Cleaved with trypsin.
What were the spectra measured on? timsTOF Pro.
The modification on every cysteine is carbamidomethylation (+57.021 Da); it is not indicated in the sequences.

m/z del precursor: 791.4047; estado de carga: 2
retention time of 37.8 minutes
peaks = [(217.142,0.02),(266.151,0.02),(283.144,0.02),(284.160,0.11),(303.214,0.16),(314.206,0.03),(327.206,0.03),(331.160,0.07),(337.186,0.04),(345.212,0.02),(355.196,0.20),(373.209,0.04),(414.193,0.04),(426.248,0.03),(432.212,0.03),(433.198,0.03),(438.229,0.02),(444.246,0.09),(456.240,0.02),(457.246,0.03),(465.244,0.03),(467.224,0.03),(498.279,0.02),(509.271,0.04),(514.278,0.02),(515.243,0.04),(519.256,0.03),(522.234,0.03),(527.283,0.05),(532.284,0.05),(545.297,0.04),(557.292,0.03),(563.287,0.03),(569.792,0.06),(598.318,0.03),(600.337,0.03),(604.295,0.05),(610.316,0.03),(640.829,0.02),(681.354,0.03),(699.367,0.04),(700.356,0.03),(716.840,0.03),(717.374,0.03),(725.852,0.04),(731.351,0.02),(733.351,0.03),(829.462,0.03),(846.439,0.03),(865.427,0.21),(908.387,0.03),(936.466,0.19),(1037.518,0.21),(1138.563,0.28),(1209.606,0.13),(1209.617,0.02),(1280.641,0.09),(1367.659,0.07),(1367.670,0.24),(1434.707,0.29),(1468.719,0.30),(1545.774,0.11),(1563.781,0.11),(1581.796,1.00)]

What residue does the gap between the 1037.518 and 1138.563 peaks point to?
Gap: 101.045 | Match: threonine (T) | Residue mass: 101.048

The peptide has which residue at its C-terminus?
That is arginine (R).

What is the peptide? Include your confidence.
ITSAATTAFWNDKR (confidence 99%)

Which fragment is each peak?
mz,ion
303.214,y2
532.284,y4
865.427,y6
936.466,y7
1037.518,y8
519.256,y8++
1138.563,y9
569.792,y9++
1209.606,y10
1280.641,y11
640.829,y11++
1367.670,y12
1468.719,y13
373.209,b4
444.246,b5
545.297,b6
717.374,b8
514.278,y4-H2O
700.356,y5-H2O
725.852,y13-H2O++
284.160,b3-H2O
355.196,b4-H2O
527.283,b6-H2O
699.367,b8-H2O
846.439,b9-H2O
345.212,a4
1581.796,parent
331.160,internal TSAA

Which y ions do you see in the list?
y2, y4, y6, y7, y8, y9, y10, y11, y12 and y13.

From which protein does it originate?
Elongation factor G (fusA, B8H414), residues 63 to 76.

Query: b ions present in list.
b4, b5, b6 and b8.